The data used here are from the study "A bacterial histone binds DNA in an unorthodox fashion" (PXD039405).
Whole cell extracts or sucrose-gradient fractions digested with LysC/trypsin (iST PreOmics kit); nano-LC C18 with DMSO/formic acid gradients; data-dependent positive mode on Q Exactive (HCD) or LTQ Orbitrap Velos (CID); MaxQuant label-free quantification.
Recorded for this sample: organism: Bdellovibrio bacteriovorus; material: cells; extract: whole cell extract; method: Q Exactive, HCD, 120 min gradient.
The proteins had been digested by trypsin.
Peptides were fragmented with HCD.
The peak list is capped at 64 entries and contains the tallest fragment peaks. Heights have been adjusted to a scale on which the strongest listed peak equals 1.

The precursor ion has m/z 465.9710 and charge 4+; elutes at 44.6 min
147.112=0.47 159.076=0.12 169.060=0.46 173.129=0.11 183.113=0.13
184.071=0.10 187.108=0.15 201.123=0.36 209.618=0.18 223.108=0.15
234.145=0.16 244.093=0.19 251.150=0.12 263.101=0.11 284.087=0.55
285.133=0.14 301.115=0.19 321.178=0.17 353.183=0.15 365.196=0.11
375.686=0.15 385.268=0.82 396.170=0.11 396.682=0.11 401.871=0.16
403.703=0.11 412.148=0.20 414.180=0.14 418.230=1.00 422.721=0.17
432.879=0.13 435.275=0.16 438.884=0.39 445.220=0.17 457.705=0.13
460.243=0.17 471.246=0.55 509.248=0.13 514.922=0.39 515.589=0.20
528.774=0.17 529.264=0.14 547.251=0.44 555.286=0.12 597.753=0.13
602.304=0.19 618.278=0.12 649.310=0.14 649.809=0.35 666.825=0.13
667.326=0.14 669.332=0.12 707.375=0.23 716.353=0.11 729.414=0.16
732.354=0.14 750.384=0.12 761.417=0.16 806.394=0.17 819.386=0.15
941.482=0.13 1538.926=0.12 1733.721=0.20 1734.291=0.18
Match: EGDQVEFHLHNHPSSK (0.99)
Modifications: none
Elemental formula: C80H117N25O27
Theoretical neutral mass: 1859.8551 Da
Precursor error: -0.1 ppm
Cleavages seen: 12 of 15
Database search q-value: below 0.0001
Source protein: Copper-containing nitrite reductase (B9G79_06270, A0A1Z3N6X4)
Species: Bdellovibrio bacteriovorus
Measured neutral mass: 1859.855 Da
Residues the ladder does not order: E1-Q4
Fragment annotation: 147.112 -> y1 | 159.076 -> a2 | 169.060 -> b2-H2O | 209.618 -> y4(2+) | 234.145 -> y2 | 284.087 -> b3-H2O | 301.115 -> internal GDQ | 321.178 -> y3 | 365.196 -> internal LHN | 401.871 -> y10(3+) | 403.703 -> y7(2+) | 412.148 -> b4-H2O | 414.180 -> internal EFH | 418.230 -> y4 | 460.243 -> y8(2+) | 528.774 -> y9(2+) | 555.286 -> y5 | 602.304 -> y10(2+) | 666.825 -> y11(2+) | 667.326 -> y11(2+) isotope | 669.332 -> y6 | 716.353 -> y12(2+) | 806.394 -> y7